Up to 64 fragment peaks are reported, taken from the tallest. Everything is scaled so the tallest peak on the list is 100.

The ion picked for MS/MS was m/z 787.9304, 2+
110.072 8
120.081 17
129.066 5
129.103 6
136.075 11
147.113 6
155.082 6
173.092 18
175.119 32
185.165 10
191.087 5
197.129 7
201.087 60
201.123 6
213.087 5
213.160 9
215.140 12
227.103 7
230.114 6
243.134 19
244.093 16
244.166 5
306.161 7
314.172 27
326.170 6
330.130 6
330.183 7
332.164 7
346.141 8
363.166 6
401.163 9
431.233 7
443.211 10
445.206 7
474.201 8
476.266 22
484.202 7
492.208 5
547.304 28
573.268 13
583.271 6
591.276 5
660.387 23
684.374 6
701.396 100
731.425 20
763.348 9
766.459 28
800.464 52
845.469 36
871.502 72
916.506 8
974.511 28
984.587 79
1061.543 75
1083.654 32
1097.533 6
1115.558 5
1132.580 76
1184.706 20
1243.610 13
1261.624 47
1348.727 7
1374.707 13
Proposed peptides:
1. GADFTVLAVPSQTLR, confident, 99%
Elemental formula: C70H115N19O22
Share of listed intensity explained: 38%
Cleavages seen: 9 of 14
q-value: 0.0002
Protein: Glycerol-3-phosphate dehydrogenase [NAD(P)+] (gpsA, A0ABY3Z2N6)
Location: 71-85
Stretches of unproven order: G1-A2, P10-L14
What each peak is: y1 = 175.119, y6 = 701.396, y7 = 800.464, y8 = 871.502, y9 = 984.587, y10 = 1083.654, y11 = 1184.706, b2 = 129.066, b3 = 244.093, b5 = 492.208, b6 = 591.276, y6-NH3 = 684.374, b5-H2O = 474.201, b6-H2O = 573.268, Imm-F = 120.081

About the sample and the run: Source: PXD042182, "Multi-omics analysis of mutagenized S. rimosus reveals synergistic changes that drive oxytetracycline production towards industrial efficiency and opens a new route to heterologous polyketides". This sample is of Streptomyces rimosus subsp. rimosus origin. The proteins were cleaved with trypsin. Spectrometer: Q Exactive HF. Charge deconvolution was applied to those fragments whose charge was readable.